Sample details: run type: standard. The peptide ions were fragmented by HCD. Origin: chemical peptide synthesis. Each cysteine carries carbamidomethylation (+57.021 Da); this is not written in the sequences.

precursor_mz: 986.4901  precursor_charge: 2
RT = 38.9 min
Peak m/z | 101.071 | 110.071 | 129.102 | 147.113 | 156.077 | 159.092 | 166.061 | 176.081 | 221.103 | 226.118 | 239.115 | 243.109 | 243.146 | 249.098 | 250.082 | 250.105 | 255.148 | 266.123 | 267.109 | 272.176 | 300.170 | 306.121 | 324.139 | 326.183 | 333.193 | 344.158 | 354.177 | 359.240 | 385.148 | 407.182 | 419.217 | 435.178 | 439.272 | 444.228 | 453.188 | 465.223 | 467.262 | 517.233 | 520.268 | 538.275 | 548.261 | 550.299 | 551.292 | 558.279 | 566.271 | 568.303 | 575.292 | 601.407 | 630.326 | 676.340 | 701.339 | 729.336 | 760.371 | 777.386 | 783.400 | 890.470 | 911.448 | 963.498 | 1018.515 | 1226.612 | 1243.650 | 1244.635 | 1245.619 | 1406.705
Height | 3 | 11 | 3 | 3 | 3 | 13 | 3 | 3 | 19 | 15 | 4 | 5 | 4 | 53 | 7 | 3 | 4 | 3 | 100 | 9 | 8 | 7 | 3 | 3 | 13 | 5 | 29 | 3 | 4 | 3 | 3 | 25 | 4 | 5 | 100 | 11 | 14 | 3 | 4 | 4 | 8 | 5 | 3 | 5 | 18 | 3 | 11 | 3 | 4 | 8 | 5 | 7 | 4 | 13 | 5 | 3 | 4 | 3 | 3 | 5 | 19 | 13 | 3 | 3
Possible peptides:
1. EHWLYPQQITTNQWK, 99%
Elemental formula: C92H130N24O25 | Calculated mass: 1970.9639 Da | Precursor error: +0.9 ppm | Measured neutral mass: 1970.966 Da | Order not fixed by the main ion series: E1-H2, P6-Q8, N12-Q13
Matched peaks: 147.113 y_1+, 333.193 y_2+, 575.292 y_4+, 676.340 y_5+, 777.386 y_6+, 890.470 y_7+, 1243.650 y_10+, 1406.705 y_11+, 267.109 b_2+, 453.188 b_3+, 566.271 b_4+, 729.336 b_5+, 129.102 y_1-H2O+, 444.228 y_3-NH3+, 760.371 y_6-NH3+, 1226.612 y_10-NH3+, 249.098 b_2-H2O+, 435.178 b_3-H2O+, 548.261 b_4-H2O+, 239.115 a_2+, 538.275 a_4+, 701.339 a_5+, 226.118 int PQ, 243.109 int NQ, 272.176 int WL-CO, 300.170 int WL, 344.158 int TNQ, 354.177 int PQQ, 467.262 int PQQI, 101.071 imm Q, 110.071 imm H, 159.092 imm W